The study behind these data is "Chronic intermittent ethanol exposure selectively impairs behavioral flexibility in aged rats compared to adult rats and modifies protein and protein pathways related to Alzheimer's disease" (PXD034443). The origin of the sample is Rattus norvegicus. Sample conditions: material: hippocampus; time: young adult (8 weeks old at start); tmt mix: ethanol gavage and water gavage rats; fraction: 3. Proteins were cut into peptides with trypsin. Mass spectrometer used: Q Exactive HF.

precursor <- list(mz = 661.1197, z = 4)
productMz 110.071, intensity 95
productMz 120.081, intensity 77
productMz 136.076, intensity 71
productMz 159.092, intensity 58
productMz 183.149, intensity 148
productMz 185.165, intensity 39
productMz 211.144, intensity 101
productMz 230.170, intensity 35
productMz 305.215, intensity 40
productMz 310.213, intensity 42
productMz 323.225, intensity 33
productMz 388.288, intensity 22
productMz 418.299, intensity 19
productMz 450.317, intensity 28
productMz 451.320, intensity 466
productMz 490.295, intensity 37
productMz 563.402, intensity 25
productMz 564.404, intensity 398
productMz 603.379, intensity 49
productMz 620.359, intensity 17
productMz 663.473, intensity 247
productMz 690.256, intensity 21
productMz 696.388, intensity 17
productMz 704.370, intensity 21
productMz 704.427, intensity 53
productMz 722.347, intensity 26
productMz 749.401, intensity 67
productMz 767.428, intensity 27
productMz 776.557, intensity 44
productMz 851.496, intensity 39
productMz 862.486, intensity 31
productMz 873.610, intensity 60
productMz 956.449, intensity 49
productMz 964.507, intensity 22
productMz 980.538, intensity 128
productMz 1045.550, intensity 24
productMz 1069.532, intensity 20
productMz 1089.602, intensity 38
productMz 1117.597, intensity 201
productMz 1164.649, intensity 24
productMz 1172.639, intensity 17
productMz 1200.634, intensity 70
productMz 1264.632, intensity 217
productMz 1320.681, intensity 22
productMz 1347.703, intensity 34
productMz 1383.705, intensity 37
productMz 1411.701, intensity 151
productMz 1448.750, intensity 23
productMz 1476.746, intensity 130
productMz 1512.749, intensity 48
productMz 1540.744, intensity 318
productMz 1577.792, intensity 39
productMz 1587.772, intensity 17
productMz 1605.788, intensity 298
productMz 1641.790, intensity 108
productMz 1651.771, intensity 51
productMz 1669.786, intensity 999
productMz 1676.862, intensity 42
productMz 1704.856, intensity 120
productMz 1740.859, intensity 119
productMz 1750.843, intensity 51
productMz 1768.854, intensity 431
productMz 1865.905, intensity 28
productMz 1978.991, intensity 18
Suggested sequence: (tmtpro)-ANITFEHM(ox)FEEVPIVIK(tmtpro)
Reliability: very high
Runners-up: nothing close
Modified residues: a TMTpro tag on the N-terminus, oxidation on M8 and a TMTpro tag on K17; Formula: C110[13C]14H195N23[15N]4O33S; Precursor error: +0.5 ppm; Matched intensity: 86%; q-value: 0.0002; From protein: Eukaryotic translation initiation factor 3 subunit H (Eif3h, Q6P9U8); Protein positions: 190-206; Protein's organism: Rattus norvegicus; Precursor neutral mass: 2640.450 Da; Residues whose order the peaks leave open: A1-N2
Fragment ions: 1669.786 is b11, 451.320 is y1, 1768.854 is b12, 564.404 is y2, 1540.744 is b10, 1605.788 is b11-CH4SO, 663.473 is y3, 1264.632 is b8, 1117.597 is b7, 1411.701 is b9, 183.149 is PI-CO internal, 1476.746 is b10-CH4SO, 980.538 is b6, 1704.856 is b12-CH4SO, 1740.859 is a12, 1641.790 is a11, 211.144 is PI internal, 110.071 is imm. H, 120.081 is imm. F, 1200.634 is b8-CH4SO, 873.610 is y5, 704.427 is b4, 1651.771 is b11-H2O, 1750.843 is b12-H2O, 603.379 is b3, 1512.749 is a10, 776.557 is y4, 310.213 is VPI internal, 305.215 is intact tag, 851.496 is b5, 1089.602 is a7, 1383.705 is a9, 490.295 is b2, 1347.703 is b9-CH4SO, 1865.905 is b13, 1978.991 is b14